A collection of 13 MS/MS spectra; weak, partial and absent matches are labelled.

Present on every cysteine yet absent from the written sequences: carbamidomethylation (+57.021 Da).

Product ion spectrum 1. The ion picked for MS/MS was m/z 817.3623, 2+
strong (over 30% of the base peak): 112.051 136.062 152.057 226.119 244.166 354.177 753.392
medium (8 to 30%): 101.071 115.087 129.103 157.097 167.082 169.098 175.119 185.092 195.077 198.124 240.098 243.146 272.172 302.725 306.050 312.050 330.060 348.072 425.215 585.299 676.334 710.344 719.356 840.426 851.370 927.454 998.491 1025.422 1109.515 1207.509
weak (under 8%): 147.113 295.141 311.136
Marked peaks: int(PAG) = 226.119 | int(PQQ) = 354.177 | y2 = 244.166 | y8-H3PO4 = 753.392 | y1-H2O = 129.103 | b2-H2O = 167.082 | y8 = 851.370 | Q immonium = 101.071 | y10-H3PO4 = 927.454 | b2 = 185.092 | a2 = 157.097 | y11-H3PO4 = 998.491 | y14-H3PO4 2+ = 676.334 | y9-H3PO4 = 840.426 | y10 = 1025.422 | int(PQQA) = 425.215 | y6-H3PO4 = 585.299 | y12-NH3 = 1207.509 | y1 = 147.113
Candidate: PSPQQASSPAGSQS[Phospho]PK
Confidence in the match: fair
Other possibilities: PSPQQASSPAGS[Phospho]QSPK (speculative)

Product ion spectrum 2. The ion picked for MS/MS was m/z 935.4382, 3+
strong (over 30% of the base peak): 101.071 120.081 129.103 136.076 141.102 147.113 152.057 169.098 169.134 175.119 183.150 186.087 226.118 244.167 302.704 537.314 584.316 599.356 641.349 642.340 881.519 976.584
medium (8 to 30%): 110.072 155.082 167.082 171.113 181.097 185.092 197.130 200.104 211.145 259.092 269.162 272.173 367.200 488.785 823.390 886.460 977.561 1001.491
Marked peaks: none made
Candidate: unidentified

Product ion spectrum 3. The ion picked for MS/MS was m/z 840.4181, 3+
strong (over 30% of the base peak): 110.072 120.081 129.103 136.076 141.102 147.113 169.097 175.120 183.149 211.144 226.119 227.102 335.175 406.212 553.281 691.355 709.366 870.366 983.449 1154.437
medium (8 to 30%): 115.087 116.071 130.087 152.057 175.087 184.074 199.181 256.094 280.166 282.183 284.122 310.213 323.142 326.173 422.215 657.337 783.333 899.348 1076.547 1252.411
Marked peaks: y1-H2O = 129.103 | F immonium = 120.081 | y1 = 147.113 | H immonium = 110.072 | b7 = 709.366 | b7-H2O = 691.355 | int(VPL) = 310.213 | b4 = 422.215 | y1-NH3 = 130.087 | y6 2+ = 326.173 | y11-H3PO4 = 1076.547 | b3 = 323.142
Candidate: GHQVSTVPEVPLVVDS[Phospho]AAFSGVNK at M+2
Confidence in the match: speculative
Other possibilities: GHQVSTVPEVPLVVDSAAFS[Phospho]GVNK at M+2 (speculative)

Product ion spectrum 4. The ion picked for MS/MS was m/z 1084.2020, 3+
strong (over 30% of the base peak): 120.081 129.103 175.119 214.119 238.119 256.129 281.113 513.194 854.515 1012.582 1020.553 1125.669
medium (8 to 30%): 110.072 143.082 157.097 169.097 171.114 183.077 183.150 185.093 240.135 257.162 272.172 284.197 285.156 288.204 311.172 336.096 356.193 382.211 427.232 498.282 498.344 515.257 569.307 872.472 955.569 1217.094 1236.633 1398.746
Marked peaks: F immonium = 120.081 | y8 = 854.515 | y10 = 1012.582 | b3-H2O = 238.119 | y1 = 175.119 | b3 = 256.129 | y11 = 1125.669 | int(PA) = 169.097 | H immonium = 110.072 | y17-NH3 2+ = 872.472 | b2 = 185.093 | y10-NH3 2+ = 498.282 | y2 = 288.204 | y4 = 498.344 | y9 = 955.569 | int(IG) = 171.114 | a2 = 157.097
Candidate: SPAMSSLT[Phospho]PAHSPGSFSNSTVIGTPTSAPILR at M+2
Confidence in the match: speculative
Other possibilities: SPAMSSLTPAHS[Phospho]PGSFSNSTVIGTPTSAPILR at M+2 (speculative); SPAMSS[Phospho]LTPAHSPGSFSNSTVIGTPTSAPILR at M+2 (speculative); SPAMSSLTPAHSPGSFSNST[Phospho]VIGTPTSAPILR at M+2 (speculative)

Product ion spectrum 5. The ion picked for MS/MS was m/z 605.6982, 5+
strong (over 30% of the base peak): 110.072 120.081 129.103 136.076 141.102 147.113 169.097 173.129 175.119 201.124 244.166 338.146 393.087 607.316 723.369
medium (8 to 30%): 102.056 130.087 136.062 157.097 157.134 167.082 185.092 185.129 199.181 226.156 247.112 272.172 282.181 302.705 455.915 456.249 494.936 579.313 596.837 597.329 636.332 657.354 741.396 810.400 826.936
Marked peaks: y1-H2O = 129.103 | H immonium = 110.072 | F immonium = 120.081 | y2 = 244.166 | y7 = 723.369 | a2 = 173.129 | b2 = 201.124 | int(AEH) = 338.146 | y1 = 147.113 | int(PAL) = 282.181 | y6 = 636.332 | y2-H2O = 226.156 | y8 = 810.400 | y1-NH3 = 130.087 | y5 = 579.313 | E immonium = 102.056
Candidate: LSPALIAEHGKDIQHAPGS[Phospho]NPSSGFSTPK at M+1
Confidence in the match: tentative
Other possibilities: LS[Phospho]PALIAEHGKDIQHAPGSNPSSGFSTPK at M+1 (speculative)

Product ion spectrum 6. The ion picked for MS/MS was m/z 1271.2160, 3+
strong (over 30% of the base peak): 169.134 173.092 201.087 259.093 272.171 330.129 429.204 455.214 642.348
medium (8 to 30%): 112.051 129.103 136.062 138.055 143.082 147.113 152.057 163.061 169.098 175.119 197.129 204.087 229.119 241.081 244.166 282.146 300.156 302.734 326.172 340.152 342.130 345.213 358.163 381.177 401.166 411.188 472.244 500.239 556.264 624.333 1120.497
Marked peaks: b3 = 330.129 | b2 = 201.087 | int(PVEE) = 455.214 | a2 = 173.092 | int(EE) = 259.093 | y6 = 642.348 | int(PV-CO) = 169.134 | b4 = 429.204 | int(PVE) = 326.172 | y4-NH3 2+ = 229.119 | y2 = 244.166 | int(PV) = 197.129 | int(EE-H2O) = 241.081 | int(AP) = 169.098 | b5 = 500.239 | y10 = 1120.497 | int(PVEET) = 556.264 | y1-H2O = 129.103 | y3 = 345.213 | int(EEV) = 358.163 | int(AA) = 143.082 | b4-H2O = 411.188 | int(EEV-H2O) = 340.152 | y1 = 147.113 | y6-H2O = 624.333 | a5 = 472.244 | int(EVA-H2O) = 282.146 | int(EVA) = 300.156
Candidate: AEEVAPVEETPATEEPAAKEEATET[Phospho]PAET[Phospho]PAETPK at M+2
Confidence in the match: tentative
Other possibilities: AEEVAPVEET[Phospho]PATEEPAAKEEATETPAET[Phospho]PAETPK at M+2 (speculative); AEEVAPVEETPATEEPAAKEEAT[Phospho]ETPAET[Phospho]PAETPK at M+2 (speculative)

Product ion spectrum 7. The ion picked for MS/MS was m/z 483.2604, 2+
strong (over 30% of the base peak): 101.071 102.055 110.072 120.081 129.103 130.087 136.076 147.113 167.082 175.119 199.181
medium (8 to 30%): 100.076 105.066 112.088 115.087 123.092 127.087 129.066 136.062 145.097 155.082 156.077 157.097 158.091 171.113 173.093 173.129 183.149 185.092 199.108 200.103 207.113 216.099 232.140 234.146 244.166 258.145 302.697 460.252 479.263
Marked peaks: F immonium = 120.081 | y1-H2O = 129.103 | y1 = 147.113 | y1-NH3 = 130.087 | E immonium = 102.055 | Q immonium = 101.071 | b2-H2O = 155.082 | a2 = 145.097 | y4 = 479.263 | y2-NH3 = 258.145 | b2 = 173.093
Candidate: ATEALGFQK at M+1
Confidence in the match: tentative

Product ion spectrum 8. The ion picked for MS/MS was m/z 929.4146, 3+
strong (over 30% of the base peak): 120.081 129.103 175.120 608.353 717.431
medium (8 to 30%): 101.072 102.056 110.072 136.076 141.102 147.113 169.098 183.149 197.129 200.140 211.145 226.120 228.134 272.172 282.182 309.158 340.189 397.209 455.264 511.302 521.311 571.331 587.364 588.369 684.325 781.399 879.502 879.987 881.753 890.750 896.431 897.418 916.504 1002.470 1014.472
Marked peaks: F immonium = 120.081 | y1 = 175.120 | y18 2+ = 1002.470 | y16 2+ = 896.431 | b6-H3PO4 = 684.325 | y14 2+ = 781.399 | E immonium = 102.056
Candidate: RTS[Phospho]IEDPDDDEAEEIFVSRPTGAR at M+1
Confidence in the match: speculative
Other possibilities: RT[Phospho]SIEDPDDDEAEEIFVSRPTGAR at M+1 (speculative)

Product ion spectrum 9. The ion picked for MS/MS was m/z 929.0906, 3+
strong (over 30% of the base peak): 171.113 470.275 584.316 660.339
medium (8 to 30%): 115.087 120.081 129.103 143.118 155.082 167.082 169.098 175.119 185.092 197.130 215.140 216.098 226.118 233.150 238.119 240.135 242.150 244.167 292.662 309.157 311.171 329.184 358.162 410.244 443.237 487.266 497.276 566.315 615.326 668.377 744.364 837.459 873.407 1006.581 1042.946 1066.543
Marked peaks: y6 = 584.316 | b2 = 171.113 | F immonium = 120.081 | y6 2+ = 292.662 | y1 = 175.119 | int(GSA) = 216.098 | a2 = 143.118 | b3 = 242.150 | b5-H2O = 410.244 | y5 = 487.266 | y9 = 837.459
Candidate: LGAVSGGSGWAFGSGM[Oxidation]PMGGS[Phospho]PGVPPGSAR at M+1
Confidence in the match: tentative

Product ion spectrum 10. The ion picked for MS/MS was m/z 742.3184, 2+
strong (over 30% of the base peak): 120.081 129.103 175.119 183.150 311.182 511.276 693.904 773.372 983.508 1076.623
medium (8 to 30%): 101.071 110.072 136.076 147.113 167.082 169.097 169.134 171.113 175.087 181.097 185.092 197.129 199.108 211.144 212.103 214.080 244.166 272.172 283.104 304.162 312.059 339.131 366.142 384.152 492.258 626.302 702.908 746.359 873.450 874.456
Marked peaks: y8 = 983.508 | y1 = 175.119 | F immonium = 120.081 | y4 = 511.276 | y6 = 773.372 | b3-H3PO4 = 214.080 | y8 2+ = 492.258 | b3 = 312.059 | y5 = 626.302 | Q immonium = 101.071 | H immonium = 110.072
Candidate: SGS[Phospho]STPIFDQHAR at M+1
Confidence in the match: tentative
Other possibilities: S[Phospho]GSSTPIFDQHAR at M+1 (speculative); SGSST[Phospho]PIFDQHAR at M+1 (speculative)

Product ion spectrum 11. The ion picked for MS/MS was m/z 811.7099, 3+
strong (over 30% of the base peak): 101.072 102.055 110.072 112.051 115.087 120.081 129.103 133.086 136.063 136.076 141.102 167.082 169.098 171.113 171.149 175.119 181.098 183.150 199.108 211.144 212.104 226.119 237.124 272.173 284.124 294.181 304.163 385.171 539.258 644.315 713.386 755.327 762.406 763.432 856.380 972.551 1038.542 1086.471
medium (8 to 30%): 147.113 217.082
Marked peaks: y1 = 175.119 | y9 = 1086.471 | Y immonium = 136.076 | b9-H3PO4 = 1038.542 | a2 = 171.149 | y7 = 856.380 | E immonium = 102.055 | y4 = 539.258 | b5 = 644.315 | y6 = 755.327
Candidate: VVCREPTLT[Phospho]PITETSEYSNR at M+1
Confidence in the match: fair
Other possibilities: VVCREPT[Phospho]LTPITETSEYSNR at M+1 (speculative)

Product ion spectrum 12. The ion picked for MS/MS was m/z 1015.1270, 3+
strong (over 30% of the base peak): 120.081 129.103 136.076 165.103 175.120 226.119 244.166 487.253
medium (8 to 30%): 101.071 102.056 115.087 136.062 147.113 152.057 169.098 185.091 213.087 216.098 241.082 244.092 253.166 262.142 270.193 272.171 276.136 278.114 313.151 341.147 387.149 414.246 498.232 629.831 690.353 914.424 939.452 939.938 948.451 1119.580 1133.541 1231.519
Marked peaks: F immonium = 120.081 | y4 = 487.253 | int(QP) = 226.119 | y1-H2O = 129.103 | Y immonium = 136.076 | b3-H2O 2+ = 175.120 | b8-H3PO4 = 948.451 | y1 = 147.113 | b2-NH3 = 253.166 | b10-H3PO4 = 1133.541 | Q immonium = 101.071 | E immonium = 102.056 | b10 = 1231.519 | int(PS) = 185.091 | int(QD) = 244.092 | int(DP) = 213.087 | int(PQSGQ) = 498.232 | int(QS) = 216.098 | int(DPQ) = 341.147 | b2 = 270.193 | int(PQS) = 313.151 | y2 = 262.142
Candidate: IRPSS[Phospho]DFYGQPQSGQVQGNAELDPQDK at M+2
Confidence in the match: tentative
Other possibilities: IRPS[Phospho]SDFYGQPQSGQVQGNAELDPQDK at M+2 (speculative)

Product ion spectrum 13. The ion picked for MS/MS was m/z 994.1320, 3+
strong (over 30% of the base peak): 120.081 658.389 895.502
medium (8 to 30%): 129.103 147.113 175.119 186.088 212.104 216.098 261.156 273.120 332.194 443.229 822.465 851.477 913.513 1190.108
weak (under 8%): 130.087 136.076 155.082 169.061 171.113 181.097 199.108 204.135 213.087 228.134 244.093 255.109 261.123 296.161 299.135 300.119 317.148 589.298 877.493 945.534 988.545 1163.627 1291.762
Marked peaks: F immonium = 120.081 | y1-H2O = 129.103 | b2 = 186.088 | int(PPTF) = 443.229 | y1 = 147.113 | b3 = 273.120 | y23-H3PO4 2+ = 1190.108 | int(SQT) = 317.148 | int(SQT-H2O) = 299.135 | y1-NH3 = 130.087 | Y immonium = 136.076 | b3-H2O = 255.109 | b2-NH3 = 169.061 | y10-H3PO4 = 988.545 | int(TPP) = 296.161
Candidate: ANSQTPPTFPYLSSTANDGSSS[Phospho]KVNSLK at M+2
Confidence in the match: speculative
Other possibilities: ANSQTPPTFPYLSSTANDGSS[Phospho]SKVNSLK at M+2 (speculative); ANSQTPPTFPYLSSTANDGS[Phospho]SSKVNSLK at M+2 (speculative); ANSQTPPTFPYLSSTANDGSSSKVNS[Phospho]LK at M+2 (speculative)

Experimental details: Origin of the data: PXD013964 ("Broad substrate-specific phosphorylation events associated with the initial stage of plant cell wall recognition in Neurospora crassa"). Organism: Neurospora crassa. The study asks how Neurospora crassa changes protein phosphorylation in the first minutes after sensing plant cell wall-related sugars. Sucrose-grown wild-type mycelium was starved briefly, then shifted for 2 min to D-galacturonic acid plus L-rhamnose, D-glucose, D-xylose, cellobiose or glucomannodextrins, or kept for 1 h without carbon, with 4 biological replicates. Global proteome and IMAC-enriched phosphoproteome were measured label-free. Enzyme: trypsin. Instrument = Q Exactive.